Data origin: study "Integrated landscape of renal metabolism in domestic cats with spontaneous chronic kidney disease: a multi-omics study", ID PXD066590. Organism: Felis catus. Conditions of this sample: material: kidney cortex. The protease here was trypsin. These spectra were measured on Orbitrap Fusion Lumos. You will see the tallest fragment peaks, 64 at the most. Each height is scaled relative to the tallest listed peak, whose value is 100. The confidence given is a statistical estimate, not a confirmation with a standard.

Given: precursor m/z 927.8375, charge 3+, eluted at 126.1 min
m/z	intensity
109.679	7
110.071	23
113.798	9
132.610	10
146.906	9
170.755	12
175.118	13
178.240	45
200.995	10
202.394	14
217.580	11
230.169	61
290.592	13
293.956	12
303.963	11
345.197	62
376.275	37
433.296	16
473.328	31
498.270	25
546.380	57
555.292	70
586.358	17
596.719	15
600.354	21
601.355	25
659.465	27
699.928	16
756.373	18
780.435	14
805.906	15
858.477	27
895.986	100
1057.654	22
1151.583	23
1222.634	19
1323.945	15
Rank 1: [+229.1629]-N[+0.9840]GLLTEHNIC[+57.0215]EVNGQNVIGLK[+229.1629]
Probability: 0.98
Intensity explained: 49% | Backbone bonds with an ion: 10 of 20 | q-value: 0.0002 | Source protein: PDZ domain-containing protein (SDCBP, A0ABI7WBG1) | Position in protein: 234-254 | Species: Felis catus | Observed mass: 2780.491 Da | Residues the ladder does not order: G2-E6, I9-E11, G14-V17, G19-L20
Peak identities: 110.071 (Imm-H) | 230.169 (intact tag) | 345.197 (b1) | 376.275 (y1) | 498.270 (b7++) | 546.380 (y3) | 555.292 (b8++) | 586.358 (y9++) | 659.465 (y4) | 756.373 (b11++) | 805.906 (b12++) | 858.477 (b6) | 1057.654 (y8)